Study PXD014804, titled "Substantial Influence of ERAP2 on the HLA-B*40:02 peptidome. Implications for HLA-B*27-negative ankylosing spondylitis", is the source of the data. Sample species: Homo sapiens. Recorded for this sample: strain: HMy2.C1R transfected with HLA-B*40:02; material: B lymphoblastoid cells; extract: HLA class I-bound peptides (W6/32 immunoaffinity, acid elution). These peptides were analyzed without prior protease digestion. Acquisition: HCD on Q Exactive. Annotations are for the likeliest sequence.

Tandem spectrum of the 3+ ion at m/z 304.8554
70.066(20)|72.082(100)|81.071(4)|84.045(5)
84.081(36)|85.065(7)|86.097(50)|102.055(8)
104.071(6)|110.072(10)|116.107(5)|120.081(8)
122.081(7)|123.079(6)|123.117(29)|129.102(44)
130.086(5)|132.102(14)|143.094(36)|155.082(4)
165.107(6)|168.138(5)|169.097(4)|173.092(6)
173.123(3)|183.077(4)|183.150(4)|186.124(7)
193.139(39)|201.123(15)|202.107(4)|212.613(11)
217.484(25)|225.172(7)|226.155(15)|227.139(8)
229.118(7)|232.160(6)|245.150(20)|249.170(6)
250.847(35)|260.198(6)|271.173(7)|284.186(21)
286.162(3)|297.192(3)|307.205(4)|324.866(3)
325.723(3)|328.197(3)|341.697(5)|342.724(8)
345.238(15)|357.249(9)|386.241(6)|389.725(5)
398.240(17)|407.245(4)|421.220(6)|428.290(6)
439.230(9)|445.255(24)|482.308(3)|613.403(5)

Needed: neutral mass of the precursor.
The m/z less the proton mass (1.00728), all multiplied by 3, is 911.544 Da.

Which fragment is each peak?
70.066 is Imm-P, 72.082 is Imm-V, 84.045 is Imm-E-H2O, 84.081 is Imm-K-NH3, 86.097 is Imm-L/I, 102.055 is Imm-E, 132.102 is y1, 201.123 is a2, 229.118 is b2, 260.198 is y2, 297.192 is int. KAP, 307.205 is y6^2+, 328.197 is int. AGKA, 342.724 is y7^2+, 357.249 is y3, 398.240 is y8-H2O^2+, 407.245 is y8^2+, 428.290 is y4, 613.403 is y6

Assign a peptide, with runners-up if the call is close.
VEAGKAPKL
Conf.: confident, 99%

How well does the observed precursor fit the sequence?
Against the calculated m/z of 304.8553, the error is +0.4 ppm.

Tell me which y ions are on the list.
y1, y2, y3, y4, y6, y7 and y8.

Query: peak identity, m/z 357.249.
The signal at m/z 357.249 corresponds to y3, namely the last 3 residues (PKL), charge 1+.

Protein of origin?
ADP-ribosylhydrolase ARH1 (ADPRH, P54922), residues 68 to 76.